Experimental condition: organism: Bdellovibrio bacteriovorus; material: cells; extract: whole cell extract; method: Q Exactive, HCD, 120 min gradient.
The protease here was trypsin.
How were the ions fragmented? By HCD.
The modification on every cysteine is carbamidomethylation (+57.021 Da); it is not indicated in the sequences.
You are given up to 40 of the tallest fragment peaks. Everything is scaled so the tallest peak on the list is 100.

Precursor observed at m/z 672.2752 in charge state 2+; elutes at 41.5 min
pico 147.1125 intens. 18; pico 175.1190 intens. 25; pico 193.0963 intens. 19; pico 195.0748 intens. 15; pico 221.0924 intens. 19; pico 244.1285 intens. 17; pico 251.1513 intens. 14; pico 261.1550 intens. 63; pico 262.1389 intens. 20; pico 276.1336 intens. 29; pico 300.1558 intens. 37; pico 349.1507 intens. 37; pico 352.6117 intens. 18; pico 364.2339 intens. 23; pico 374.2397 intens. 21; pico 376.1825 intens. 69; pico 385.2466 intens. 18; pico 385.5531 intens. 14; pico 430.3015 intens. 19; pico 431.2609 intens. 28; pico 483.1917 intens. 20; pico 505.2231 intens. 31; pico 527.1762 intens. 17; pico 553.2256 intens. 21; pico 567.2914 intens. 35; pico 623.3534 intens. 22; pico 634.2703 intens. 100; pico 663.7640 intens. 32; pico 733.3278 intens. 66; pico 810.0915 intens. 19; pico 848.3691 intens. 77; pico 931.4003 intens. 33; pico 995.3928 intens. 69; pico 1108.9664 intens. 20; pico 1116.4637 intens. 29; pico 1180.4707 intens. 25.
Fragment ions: 147.1125 -> y1; 262.1389 -> y2; 376.1825 -> y3; 505.2231 -> y4; 634.2703 -> y5; 733.3278 -> y6; 848.3691 -> y7; 995.3928 -> y8; 1180.4707 -> y10; 221.0924 -> b2; 349.1507 -> b3; 244.1285 -> y2-H2O; 931.4003 -> y8-CH4SO; 553.2256 -> y9-H2O^2; 193.0963 -> a2; 663.7640 -> precursor-NH3^2
Peptide call: YGQM[Oxidation]DVEENDK 99%
Monoisotopic mass: 1342.5347 Da
Precursor error: +0.8 ppm
Matched intensity: 57%
From protein: Inosine-5'-monophosphate dehydrogenase (guaB, Q6MLD1)
Protein positions: 400-410
Species: Bdellovibrio bacteriovorus
Observed mass: 1342.536 Da